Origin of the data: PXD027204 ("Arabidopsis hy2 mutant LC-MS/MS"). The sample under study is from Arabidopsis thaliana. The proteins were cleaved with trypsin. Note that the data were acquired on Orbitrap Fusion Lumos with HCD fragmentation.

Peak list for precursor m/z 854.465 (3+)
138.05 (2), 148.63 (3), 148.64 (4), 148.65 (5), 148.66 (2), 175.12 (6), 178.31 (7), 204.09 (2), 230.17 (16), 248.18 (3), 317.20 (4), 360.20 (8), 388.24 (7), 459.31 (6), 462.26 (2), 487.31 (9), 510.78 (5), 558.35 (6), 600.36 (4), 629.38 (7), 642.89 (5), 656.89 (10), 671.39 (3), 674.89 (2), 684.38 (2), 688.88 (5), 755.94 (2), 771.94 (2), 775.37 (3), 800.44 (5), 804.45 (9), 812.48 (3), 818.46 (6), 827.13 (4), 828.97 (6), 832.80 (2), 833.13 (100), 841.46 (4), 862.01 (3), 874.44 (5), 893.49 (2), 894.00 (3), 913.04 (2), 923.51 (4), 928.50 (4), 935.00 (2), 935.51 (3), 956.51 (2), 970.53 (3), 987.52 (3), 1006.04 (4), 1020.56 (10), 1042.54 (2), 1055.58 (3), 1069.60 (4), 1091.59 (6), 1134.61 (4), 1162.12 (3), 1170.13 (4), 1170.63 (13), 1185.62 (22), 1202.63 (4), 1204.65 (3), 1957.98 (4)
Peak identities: 175.12 -> y1 +R; 360.20 -> y3 +GQ; 775.37 -> y7; 874.44 -> y8 +V; 987.52 -> y9 +I; 1185.62 -> y11 +PT; 771.94 -> y12^2 +K(+229.16); 828.97 -> y14^2 +GG; 893.49 -> y15^2 +E; 317.20 -> b1 +(+229.16)-S; 388.24 -> b2 +A; 487.31 -> b3 +V; 558.35 -> b4 +A; 629.38 -> b5 +A; 688.88 -> b10^2; 841.46 -> b7-64; 459.31 -> a3; 833.13 -> precursor-64^3; 230.17 -> whole tag; 894.00 -> y15^2 iso1
Top hit: (+229.16)-SAVAAM(+15.99)EGGK(+229.16)PTIVTNAEGQR
Confidence: 0.99
Other candidates: -
Monoisotopic mass: 2560.3685 Da
Intensity explained: 55%
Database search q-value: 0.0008
Neutral mass: 2560.373 Da
Termini: one end was not made by the enzyme
Stretches of unproven order: P11-T12, T15-E18, G19-Q20